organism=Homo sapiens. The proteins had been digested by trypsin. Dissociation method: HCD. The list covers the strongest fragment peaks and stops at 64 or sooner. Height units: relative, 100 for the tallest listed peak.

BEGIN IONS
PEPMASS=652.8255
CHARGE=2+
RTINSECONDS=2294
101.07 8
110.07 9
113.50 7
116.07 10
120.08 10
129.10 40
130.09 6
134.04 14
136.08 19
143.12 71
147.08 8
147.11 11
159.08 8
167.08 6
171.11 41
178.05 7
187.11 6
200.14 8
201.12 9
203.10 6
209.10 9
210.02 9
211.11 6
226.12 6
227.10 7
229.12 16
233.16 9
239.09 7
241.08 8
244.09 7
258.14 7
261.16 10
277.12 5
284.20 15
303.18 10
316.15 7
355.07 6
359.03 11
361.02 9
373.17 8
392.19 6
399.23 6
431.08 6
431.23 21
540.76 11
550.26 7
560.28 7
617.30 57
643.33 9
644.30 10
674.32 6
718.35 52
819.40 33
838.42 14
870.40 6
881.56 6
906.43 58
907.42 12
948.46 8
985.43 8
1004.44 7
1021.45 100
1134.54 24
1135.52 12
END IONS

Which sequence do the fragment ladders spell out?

Neutral mass 1303.636 Da (precursor m/z 652.8255, 2+).

Start at 19.018 (water plus a proton) and follow the y series from the C-terminus:
y1 147.08: +128.06 = Q
y2 303.18: +156.10 = R
y3 431.23: +128.05 = Q
y4 560.28: +129.05 = E
y5 617.30: +57.02 = G
y6 718.35: +101.05 = T
y7 819.40: +101.05 = T
y8 906.43: +87.03 = S
y9 1021.45: +115.02 = D
y10 1134.54: +113.09 = L/I
What is left from the last y ion to MH+: 170.10 = a mass that would fit A + V, or G + L/I

Take a proton (1.007) as the start and read the b series from the N-terminus:
b2 171.11: +170.10 = a mass that would fit A + V, or G + L/I
b3 284.20: +113.09 = L/I
b4 399.23: +115.03 = D

Together the steps give {170.10}LDSTTGEQRQ, with each open stretch written as its mass. Leu and Ile weigh the same, so both are written L.

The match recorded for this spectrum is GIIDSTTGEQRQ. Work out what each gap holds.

Gap 170.10 -> GI (170.106)
The whole peptide comes to 1303.637 Da, against 1303.636 measured.

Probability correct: 99%
Assignments: y1+ = 147.08; y2+ = 303.18; y3+ = 431.23; y4+ = 560.28; y5+ = 617.30; y6+ = 718.35; y7+ = 819.40; y8+ = 906.43; y9+ = 1021.45; y10+ = 1134.54; b2+ = 171.11; b3+ = 284.20; b4+ = 399.23; y9-NH3+ = 1004.44; b10-NH3+ = 985.43; a2+ = 143.12; int. TG = 159.08; int. ID-CO = 201.12; int. TT = 203.10; int. ID = 229.12; int. IDS = 316.15; immonium Q = 101.07